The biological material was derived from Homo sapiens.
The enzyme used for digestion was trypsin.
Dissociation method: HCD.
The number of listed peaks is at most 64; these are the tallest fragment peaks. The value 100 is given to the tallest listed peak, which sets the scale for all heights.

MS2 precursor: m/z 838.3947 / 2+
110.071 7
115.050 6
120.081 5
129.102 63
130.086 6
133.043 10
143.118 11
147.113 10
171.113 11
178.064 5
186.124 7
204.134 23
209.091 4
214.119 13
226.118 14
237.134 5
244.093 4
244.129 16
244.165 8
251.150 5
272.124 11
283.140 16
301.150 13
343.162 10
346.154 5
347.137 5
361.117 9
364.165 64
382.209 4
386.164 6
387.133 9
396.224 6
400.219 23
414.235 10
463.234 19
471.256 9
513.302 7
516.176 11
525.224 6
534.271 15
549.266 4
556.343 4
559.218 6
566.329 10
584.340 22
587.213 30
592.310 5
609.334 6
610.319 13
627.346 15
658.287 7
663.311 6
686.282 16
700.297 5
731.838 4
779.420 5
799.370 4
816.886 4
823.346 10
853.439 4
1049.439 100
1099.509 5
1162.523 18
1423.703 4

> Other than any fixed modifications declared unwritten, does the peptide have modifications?
Yes, the peptide has carbamylation on the N-terminus, carbamidomethylation on C9 and carbamidomethylation on C13.

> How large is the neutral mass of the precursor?
A neutral mass of 1674.775 Da follows from (m/z − 1.00728) × 2.

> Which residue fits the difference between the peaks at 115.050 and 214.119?
Gap of 99.069 observed, consistent with residue mass 99.068 for valine (V).

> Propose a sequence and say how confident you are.
[Carbamyl]-AVGDKLPEC[Carbamidomethyl]EAVC[Carbamidomethyl]GK
Chance of being right: 0.99

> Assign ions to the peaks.
y1 147.113
y2 204.134
y3 364.165
y4 463.234
y5 534.271
y6 663.311
y7 823.346
y9 1049.439
y9(2+) 525.224
y10 1162.523
y13(2+) 731.838
b1 115.050
b2 214.119
b4 386.164
b6 627.346
b8 853.439
y1-18 129.102
y1-17 130.086
y3-18 346.154
y3-17 347.137
b6-18 609.334
b6-17 610.319
a2 186.124
int AV-28 143.118
int AV 171.113
int DK 244.129
int VGD 272.124
int GDK 301.150
int C[Carbamidomethyl]EA 361.117
int PEC[Carbamidomethyl] 387.133
int VGDK 400.219
int GDKL 414.235
int PEC[Carbamidomethyl]E 516.176
int PEC[Carbamidomethyl]EA 587.213
int PEC[Carbamidomethyl]EAV 686.282
imm. C(cam) 133.043

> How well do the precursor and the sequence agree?
theoretical_mz=838.3925; error=+2.6 ppm.

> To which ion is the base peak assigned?
mz=1049.439; ion=y9; description=the last 9 residues (PECEAVCGK), charge 1+